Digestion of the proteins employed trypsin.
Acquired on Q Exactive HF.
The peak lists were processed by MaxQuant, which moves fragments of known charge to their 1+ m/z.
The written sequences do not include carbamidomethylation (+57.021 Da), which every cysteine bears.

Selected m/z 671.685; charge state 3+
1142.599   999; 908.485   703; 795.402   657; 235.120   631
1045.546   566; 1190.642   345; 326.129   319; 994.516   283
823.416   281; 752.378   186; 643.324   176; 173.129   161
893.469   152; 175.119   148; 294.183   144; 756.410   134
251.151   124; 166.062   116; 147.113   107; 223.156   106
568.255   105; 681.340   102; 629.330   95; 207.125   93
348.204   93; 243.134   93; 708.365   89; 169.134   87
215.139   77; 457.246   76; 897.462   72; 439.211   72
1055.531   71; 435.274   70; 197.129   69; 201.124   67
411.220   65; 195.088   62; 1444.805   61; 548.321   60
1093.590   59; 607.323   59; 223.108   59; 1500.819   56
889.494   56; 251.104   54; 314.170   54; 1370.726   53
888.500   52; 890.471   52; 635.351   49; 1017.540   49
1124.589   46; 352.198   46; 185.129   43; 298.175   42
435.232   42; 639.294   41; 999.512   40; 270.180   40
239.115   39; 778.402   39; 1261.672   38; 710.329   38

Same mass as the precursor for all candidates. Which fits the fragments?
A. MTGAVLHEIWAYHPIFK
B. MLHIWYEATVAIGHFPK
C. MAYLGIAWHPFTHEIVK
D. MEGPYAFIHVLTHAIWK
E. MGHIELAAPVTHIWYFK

E. Totals of matched b and y ions: 2 for A, 1 for B, 1 for C, 1 for D and 18 for E.

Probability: 0.99
Labelled peaks: 147.113 = y1, 294.183 = y2, 457.246 = y3, 643.324 = y4, 756.410 = y5, 893.469 = y6, 994.516 = y7, 1093.590 = y8, 1190.642 = y9, 1261.672 = y10, 326.129 = b3, 439.211 = b4, 568.255 = b5, 681.340 = b6, 752.378 = b7, 823.416 = b8, 629.330 = b12^2, 1370.726 = b13, 411.220 = a4, 298.175 = internal PVT, 314.170 = internal ELA, 352.198 = internal THI, 548.321 = internal PVTHI